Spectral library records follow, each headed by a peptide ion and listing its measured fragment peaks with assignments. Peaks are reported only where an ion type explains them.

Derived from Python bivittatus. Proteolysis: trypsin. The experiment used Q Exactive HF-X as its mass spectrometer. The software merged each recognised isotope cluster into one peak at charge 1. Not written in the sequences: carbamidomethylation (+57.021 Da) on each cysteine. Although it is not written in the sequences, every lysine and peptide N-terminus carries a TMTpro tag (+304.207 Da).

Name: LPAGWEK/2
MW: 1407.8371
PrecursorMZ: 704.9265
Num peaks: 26
141.102 30 int PA-CO
159.092 16 imm(W)
169.097 24 int PA
226.119 33 int PAG
244.108 21 int GW
305.214 431 intact tag
390.304 472 a1+
412.199 27 int PAGW
418.299 999 b1+
451.320 310 y1+
515.352 19 b2+
541.241 56 int PAGWE
558.393 23 a3+
562.352 27 y2-H2O+
580.363 169 y2+
586.389 59 b3+
643.410 44 b4+
766.442 76 y3+
801.495 31 a5+
823.464 189 y4+
829.491 44 b5+
894.502 77 y5+
958.533 59 b6+
973.541 38 y6-H2O+
991.554 934 y6+
1408.845 401 precursor+
Est. probability: 0.99

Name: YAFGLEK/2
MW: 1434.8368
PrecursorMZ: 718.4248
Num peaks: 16
305.214 43 intact tag
440.284 18 a1+
451.320 122 y1+
468.278 56 b1+
539.315 46 b2+
580.363 31 y2+
686.383 34 b3+
693.446 13 y3+
743.404 25 b4+
750.469 48 y4+
856.489 27 b5+
897.537 46 y5+
967.518 42 b6-H2O+
968.577 59 y6+
985.530 38 b6+
1435.844 999 precursor+
Est. probability: 0.99

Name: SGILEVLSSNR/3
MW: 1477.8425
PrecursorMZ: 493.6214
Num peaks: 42
112.087 26 imm(R-NH3)
158.092 47 y1-NH3+
173.128 13 int LS-CO
175.071 13 int SS
175.119 150 y1+
183.113 37 int LS-H2O
185.165 61 int VL-CO
201.123 71 int LS
202.082 19 int SN
213.160 17 int VL
215.139 43 int LE-CO
229.118 25 int EV
243.134 131 int LE
272.135 67 y2-NH3+
289.162 39 y2+
305.214 34 intact tag
342.202 18 int LEV
359.167 46 y3-NH3+
376.194 168 y3+
392.246 55 b1+
431.257 18 b2-H2O+
445.215 32 y4-H2O+
446.199 59 y4-NH3+
449.268 337 b2+
463.226 737 y4+
534.357 261 a3+
558.300 41 y5-H2O+
559.280 33 y5-NH3+
562.352 999 b3+
576.310 686 y5+
647.440 36 a4+
657.367 20 y6-H2O+
658.353 13 y6-NH3+
675.378 359 y6+
675.436 518 b4+
776.483 57 a5+
786.410 80 y7-H2O+
804.421 249 y7+
804.478 752 b5+
875.552 12 a6+
903.546 101 b6+
917.505 29 y8+
Est. probability: 0.99

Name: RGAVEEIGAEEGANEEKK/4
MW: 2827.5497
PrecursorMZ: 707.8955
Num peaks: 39
305.214 36 intact tag
451.320 88 y1+
660.447 18 a4+
671.416 18 b4-NH3+
688.442 17 b4+
789.490 16 a5+
817.484 80 b5+
883.621 57 y2+
918.532 53 a6+
929.501 29 b6-NH3+
946.527 228 b6+
1012.664 59 y3+
1031.616 36 a7+
1059.612 88 b7+
1116.633 133 b8+
1141.707 40 y4+
1159.675 35 a9+
1187.669 112 b9+
1255.750 72 y5+
1288.718 35 a10+
1316.712 162 b10+
1326.787 34 y6+
1383.809 130 y7+
1417.759 26 a11+
1445.755 123 b11+
1494.837 18 y8-H2O+
1502.777 93 b12+
1512.851 71 y8+
1545.819 17 a13+
1573.813 61 b13+
1641.896 41 y9+
1687.855 46 b14+
1712.931 28 y10+
1769.951 91 y11+
1816.897 34 b15+
1883.037 21 y12+
1945.941 23 b16+
2378.241 23 b17+
2828.556 999 precursor+
Est. probability: 0.99

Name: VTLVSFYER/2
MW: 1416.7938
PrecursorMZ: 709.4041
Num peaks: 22
112.087 16 imm(R-NH3)
120.081 93 imm(F)
136.076 77 imm(Y)
158.092 27 y1-NH3+
175.119 185 y1+
287.135 19 y2-NH3+
305.214 89 intact tag
376.288 39 a1+
404.283 70 b1+
450.198 21 y3-NH3+
505.330 36 b2+
618.415 44 b3+
701.325 20 y5+
717.484 46 b4+
786.504 46 b5-H2O+
800.393 16 y6+
804.515 38 b5+
913.477 18 y7+
933.573 24 b6-H2O+
951.583 22 b6+
1014.525 96 y8+
1417.801 999 precursor+
Est. probability: 0.99

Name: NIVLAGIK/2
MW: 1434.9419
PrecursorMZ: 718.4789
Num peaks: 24
305.215 203 intact tag
391.262 83 a1+
419.258 711 b1+
451.320 625 y1+
504.347 288 a2+
532.342 675 b2+
564.404 133 y2+
603.416 100 a3+
614.383 18 b3-NH3+
621.426 563 y3+
631.410 879 b3+
692.463 525 y4+
716.501 59 a4+
727.468 27 b4-NH3+
744.495 588 b4+
787.539 49 a5+
805.547 424 y5+
815.532 409 b5+
872.553 330 b6+
904.615 231 y6+
957.642 63 a7+
985.637 179 b7+
1017.700 85 y7+
1435.950 999 precursor+
Est. probability: 0.99